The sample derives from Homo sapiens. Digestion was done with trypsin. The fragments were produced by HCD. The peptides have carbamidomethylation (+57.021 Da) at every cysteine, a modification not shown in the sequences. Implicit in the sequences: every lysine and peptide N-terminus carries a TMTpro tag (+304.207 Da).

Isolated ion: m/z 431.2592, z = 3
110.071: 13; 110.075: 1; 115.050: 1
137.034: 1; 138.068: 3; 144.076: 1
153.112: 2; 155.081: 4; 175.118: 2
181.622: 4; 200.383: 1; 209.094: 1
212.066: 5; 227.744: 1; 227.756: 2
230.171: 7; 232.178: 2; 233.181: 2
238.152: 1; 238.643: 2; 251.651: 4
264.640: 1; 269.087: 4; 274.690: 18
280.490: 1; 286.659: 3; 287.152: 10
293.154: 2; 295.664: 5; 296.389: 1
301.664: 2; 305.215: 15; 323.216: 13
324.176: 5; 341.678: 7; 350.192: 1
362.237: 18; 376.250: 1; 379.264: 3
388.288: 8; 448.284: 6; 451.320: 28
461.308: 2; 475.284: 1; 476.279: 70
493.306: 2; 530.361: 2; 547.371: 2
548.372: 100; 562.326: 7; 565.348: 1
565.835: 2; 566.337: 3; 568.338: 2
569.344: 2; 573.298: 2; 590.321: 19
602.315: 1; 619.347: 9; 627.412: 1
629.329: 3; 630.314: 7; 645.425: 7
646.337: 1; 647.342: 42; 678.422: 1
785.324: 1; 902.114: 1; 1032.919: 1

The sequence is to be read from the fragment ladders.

Precursor (3+) at m/z 431.2592: neutral mass 1290.756 Da.

From a start of water plus a proton (19.018), the y ions read from the C-terminal end:
y1 451.320: +432.302 = K(+304.21)
y2 548.372: +97.052 = P
y3 645.425: +97.053 = P
Last y -> MH+ (whole peptide): 646.34 = a stretch that the mass alone does not identify

b ladder, read from the N-terminal end, beginning with a proton (1.007):
b1 362.237: +361.230 = G with the terminal +304.21
b2 476.279: +114.042 = N
b3 590.321: +114.042 = N
b4 647.342: +57.021 = G
Last b -> MH+ - H2O (whole peptide): 626.41 = a stretch that the mass alone does not identify

The spectrum is assigned to GNNGPPK, calculated mass 1290.754 Da.

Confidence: very strong, 99%
Fragment annotation: int(GP) (155.081), y2++ (274.690), cleaved tag (305.215), y3++ (323.216), b1+ (362.237), a2+ (448.284), y1+ (451.320), b2+ (476.279), y2-H2O+ (530.361), y2+ (548.372), a3+ (562.326), b3-NH3+ (573.298), b3+ (590.321), a4+ (619.347), y3-H2O+ (627.412), b4-H2O+ (629.329), b4-NH3+ (630.314), y3+ (645.425), b4+ (647.342)